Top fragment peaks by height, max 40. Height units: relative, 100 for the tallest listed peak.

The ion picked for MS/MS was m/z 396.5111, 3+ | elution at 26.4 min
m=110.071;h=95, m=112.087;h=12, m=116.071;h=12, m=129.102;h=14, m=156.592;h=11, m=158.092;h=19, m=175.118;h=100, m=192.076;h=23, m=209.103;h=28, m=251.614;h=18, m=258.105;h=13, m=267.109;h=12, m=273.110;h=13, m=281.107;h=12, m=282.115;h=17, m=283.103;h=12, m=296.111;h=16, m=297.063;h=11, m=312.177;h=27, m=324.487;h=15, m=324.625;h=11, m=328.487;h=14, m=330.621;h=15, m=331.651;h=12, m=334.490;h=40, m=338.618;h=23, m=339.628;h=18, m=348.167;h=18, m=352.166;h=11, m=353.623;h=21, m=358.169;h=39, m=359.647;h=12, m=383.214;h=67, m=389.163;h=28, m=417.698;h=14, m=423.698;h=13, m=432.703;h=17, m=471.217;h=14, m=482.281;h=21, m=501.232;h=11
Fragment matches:
175.118,y1
312.177,y2
156.592,y2++
383.214,y3
482.281,y4
432.703,y7++
501.232,y8++
334.490,y8+++
358.169,y9+++
353.623,b6++
158.092,y1-NH3
359.647,y6-H2O++
423.698,y7-H2O++
209.103,int AH
110.071,immonium H
112.087,immonium R-NH3
Top hit: DAHKSEVAHR + a calcium ion in place of two protons (+37.947 Da) (site open) 90%
Protein: Albumin (ALB, P02768)
Protein positions: 25-34

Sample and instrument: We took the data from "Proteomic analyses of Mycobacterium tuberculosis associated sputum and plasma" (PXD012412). Species listed for the study: Mycobacterium tuberculosis and Homo sapiens. Proteolytic enzyme: trypsin. How were the spectra acquired? On Q Exactive, using HCD.